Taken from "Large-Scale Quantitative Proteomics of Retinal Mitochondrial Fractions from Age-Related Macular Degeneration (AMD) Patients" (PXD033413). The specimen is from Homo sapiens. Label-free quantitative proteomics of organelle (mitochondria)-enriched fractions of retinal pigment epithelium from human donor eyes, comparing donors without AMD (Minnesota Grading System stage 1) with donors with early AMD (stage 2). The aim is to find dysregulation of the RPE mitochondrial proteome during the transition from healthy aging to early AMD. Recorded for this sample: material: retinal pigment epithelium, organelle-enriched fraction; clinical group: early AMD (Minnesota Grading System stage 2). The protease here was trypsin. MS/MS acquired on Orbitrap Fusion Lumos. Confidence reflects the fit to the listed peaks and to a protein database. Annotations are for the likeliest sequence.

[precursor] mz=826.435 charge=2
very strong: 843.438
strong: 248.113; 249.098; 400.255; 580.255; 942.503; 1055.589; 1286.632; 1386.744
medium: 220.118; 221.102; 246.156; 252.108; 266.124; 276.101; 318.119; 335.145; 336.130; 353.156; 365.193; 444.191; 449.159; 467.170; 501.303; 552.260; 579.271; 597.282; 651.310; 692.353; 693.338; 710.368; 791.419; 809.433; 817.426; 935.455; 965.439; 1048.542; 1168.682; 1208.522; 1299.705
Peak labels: 400.255: y4, 501.303: y5 +T, 843.438: y8 +PMN, 942.503: y9 +V, 1055.589: y10 +L, 1168.682: y11 +I, 1299.705: y12 +M, 1386.744: y13 +S, 266.124: b2 +QH, 353.156: b3 +S, 597.282: b5 +MI, 710.368: b6 +L, 809.433: b7 +V, 248.113: b2-H2O, 249.098: b2-NH3, 335.145: b3-H2O, 336.130: b3-NH3, 467.170: b4-NH3, 579.271: b5-H2O, 580.255: b5-NH3, 692.353: b6-H2O, 693.338: b6-NH3, 791.419: b7-H2O, 817.426: precursor-H2O 2+, 444.191: internal PMNT
Potential peptides:
* QHSMILVPMNTPGVK - 0.99
Calculated monoisotopic mass: 1650.8586 Da; Intensity explained: 76%; Observed mass: 1650.855 Da; Order taken from the database: Q1-H2, P8-N10, P12-K15